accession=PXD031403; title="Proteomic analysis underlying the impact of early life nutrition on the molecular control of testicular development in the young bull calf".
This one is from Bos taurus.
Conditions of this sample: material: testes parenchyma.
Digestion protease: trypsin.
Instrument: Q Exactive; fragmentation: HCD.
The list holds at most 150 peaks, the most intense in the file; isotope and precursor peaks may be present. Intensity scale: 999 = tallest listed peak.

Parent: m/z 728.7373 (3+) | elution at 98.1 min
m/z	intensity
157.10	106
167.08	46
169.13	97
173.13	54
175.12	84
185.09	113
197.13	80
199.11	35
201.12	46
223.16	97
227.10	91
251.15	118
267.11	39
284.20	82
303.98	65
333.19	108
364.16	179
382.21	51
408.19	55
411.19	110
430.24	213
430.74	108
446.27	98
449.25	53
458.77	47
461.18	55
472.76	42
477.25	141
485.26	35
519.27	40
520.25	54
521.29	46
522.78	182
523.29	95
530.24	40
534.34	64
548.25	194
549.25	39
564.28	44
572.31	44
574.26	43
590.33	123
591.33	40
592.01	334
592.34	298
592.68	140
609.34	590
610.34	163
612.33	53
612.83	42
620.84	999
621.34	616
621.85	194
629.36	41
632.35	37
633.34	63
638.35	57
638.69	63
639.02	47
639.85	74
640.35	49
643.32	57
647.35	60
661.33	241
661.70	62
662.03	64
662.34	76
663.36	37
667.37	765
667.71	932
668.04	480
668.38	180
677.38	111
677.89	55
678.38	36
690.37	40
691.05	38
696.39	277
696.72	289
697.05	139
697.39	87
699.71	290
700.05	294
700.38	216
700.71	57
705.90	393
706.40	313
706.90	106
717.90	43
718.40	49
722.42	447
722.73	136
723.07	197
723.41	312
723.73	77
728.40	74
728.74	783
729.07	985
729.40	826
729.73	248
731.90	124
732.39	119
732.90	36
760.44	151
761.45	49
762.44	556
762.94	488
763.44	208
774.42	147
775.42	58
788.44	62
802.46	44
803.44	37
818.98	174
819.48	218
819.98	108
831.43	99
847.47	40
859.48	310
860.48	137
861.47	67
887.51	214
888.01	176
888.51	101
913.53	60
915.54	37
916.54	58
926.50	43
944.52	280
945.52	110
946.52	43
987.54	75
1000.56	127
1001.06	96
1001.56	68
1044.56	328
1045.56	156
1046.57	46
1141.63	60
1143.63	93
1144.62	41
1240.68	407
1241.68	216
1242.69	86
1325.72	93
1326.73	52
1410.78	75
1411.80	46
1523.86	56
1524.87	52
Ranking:
1. PSPEHILGLPVGQHIYLSAR, probability 99%
Molecular formula: C100H158N28O27; Monoisotopic mass: 2183.1851 Da; Explained intensity: 84%; Backbone bonds with an ion: 17 of 19; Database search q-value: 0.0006; Protein: NADH-cytochrome b5 reductase 3 (CYB5R3, P07514); Location: 65-84; Neutral mass: 2183.190 Da; Order taken from the database: P3-E4, S18-A19
Ion assignments:
157.10 → a2
167.08 → b2-18
169.13 → int PV-28
173.13 → int LS-28
175.12 → y1
185.09 → b2
197.13 → int PV
199.11 → int PE-28
201.12 → int LS
223.16 → int HI-28
227.10 → int PE
251.15 → int HI
267.11 → int EH
284.20 → int ILG
333.19 → y3
364.16 → int PEH
382.21 → int PVGQ
411.19 → b4
430.24 → y7^2
430.74 → y7^2+i
446.27 → y4
472.76 → b9^2
477.25 → int PEHI
485.26 → y8-18^2
519.27 → int PVGQH
520.25 → a5
521.29 → b10^2
522.78 → y9^2
523.29 → y9^2+i
530.24 → b5-18
548.25 → b5
549.25 → b5+i
572.31 → y10^2
590.33 → b12-18^2
609.34 → y5
610.34 → y5+i
612.33 → y11-17^2
612.83 → y11-17^2+i
620.84 → y11^2
621.34 → y11^2+i
621.85 → y11^2+2i
632.35 → int PVGQHI
633.34 → a6
643.32 → b6-18
647.35 → int PEHILG
661.33 → b6
662.34 → b6+i
663.36 → b13^2
667.37 → y18^3
667.71 → y18^3+i
668.04 → y18^3+2i
668.38 → y18^3+3i
677.38 → y12^2
677.89 → y12^2+i
696.39 → y19^3
696.72 → y19^3+i
697.05 → y19^3+2i
697.39 → y19^3+3i
705.90 → y13^2
706.40 → y13^2+i
706.90 → y13^2+2i
722.42 → y6
722.73 → prec-18^3
723.07 → prec-17^3
728.74 → prec^3
729.07 → prec^3+i
729.40 → prec^3+2i
729.73 → prec^3+3i
731.90 → b14^2
732.39 → b14^2+i
732.90 → b14^2+2i
762.44 → y14^2
762.94 → y14^2+i
763.44 → y14^2+2i
774.42 → b7
775.42 → b7+i
788.44 → b15^2
803.44 → a8
818.98 → y15^2
819.48 → y15^2+i
819.98 → y15^2+2i
831.43 → b8
859.48 → y7
860.48 → y7+i
887.51 → y16^2
888.01 → y16^2+i
888.51 → y16^2+2i
926.50 → b17^2
944.52 → b9
945.52 → b9+i
946.52 → b9+2i
987.54 → y8
1000.56 → y18^2
1001.06 → y18^2+i
1001.56 → y18^2+2i
1044.56 → y9
1045.56 → y9+i
1046.57 → y9+2i
1143.63 → y10
1144.62 → y10+i
1240.68 → y11
1241.68 → y11+i
1242.69 → y11+2i
1325.72 → b13
1326.73 → b13+i
1410.78 → y13
1523.86 → y14
1524.87 → y14+i